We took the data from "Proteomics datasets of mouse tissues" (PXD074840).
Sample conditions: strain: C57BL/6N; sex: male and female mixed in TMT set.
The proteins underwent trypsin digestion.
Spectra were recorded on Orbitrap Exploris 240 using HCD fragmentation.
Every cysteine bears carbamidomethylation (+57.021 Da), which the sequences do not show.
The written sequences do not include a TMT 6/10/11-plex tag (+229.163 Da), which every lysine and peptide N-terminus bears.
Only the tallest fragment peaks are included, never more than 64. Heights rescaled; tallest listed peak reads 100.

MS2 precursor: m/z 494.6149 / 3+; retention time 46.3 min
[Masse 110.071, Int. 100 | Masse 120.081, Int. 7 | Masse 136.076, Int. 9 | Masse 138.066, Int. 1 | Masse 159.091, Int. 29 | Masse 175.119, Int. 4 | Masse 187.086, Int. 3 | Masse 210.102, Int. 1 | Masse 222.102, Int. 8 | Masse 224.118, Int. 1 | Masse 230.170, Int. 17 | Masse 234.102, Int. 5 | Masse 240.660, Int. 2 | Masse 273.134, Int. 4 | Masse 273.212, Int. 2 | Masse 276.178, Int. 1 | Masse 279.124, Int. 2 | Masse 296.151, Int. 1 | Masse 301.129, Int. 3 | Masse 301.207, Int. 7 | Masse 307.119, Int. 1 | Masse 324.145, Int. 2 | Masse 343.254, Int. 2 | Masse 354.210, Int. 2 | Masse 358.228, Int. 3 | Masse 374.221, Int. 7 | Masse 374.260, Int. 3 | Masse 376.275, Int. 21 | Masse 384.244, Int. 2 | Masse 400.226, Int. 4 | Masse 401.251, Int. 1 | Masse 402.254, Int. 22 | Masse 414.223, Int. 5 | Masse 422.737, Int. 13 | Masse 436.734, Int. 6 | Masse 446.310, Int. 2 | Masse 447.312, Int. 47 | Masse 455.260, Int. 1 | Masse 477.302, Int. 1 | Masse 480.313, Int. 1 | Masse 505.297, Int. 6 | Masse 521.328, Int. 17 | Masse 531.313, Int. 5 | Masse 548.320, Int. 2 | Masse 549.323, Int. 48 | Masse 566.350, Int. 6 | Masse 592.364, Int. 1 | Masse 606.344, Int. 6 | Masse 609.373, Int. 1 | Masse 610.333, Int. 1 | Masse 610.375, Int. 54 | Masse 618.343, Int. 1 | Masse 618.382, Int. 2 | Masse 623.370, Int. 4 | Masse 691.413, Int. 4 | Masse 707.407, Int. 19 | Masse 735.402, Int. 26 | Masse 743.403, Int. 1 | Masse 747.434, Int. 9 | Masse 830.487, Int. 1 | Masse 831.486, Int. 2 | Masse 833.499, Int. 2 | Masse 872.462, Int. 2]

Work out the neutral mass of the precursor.
1480.823 Da, calculated as (m/z − 1.00728) × 3.

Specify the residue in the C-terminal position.
K, lysine.

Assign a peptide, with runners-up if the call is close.
ATFWHYAK, 0.99

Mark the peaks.
110.07 immonium H, 120.08 immonium F, 136.08 immonium Y, 159.09 immonium W, 230.17 cleaved tag, 273.13 internal-HY-CO, 273.21 a1+, 296.15 internal-WH-CO, 301.13 internal-HY, 301.21 b1+, 324.15 internal-WH, 374.22 y4++, 374.26 a2+, 376.28 y1+, 384.24 b2-H2O+, 402.25 b2+, 436.73 b5++, 447.31 y2+, 521.33 a3+, 531.31 b3-H2O+, 549.32 b3+, 592.36 y3-H2O+, 610.38 y3+, 707.41 a4+, 735.40 b4+, 747.43 y4+, 872.46 b5+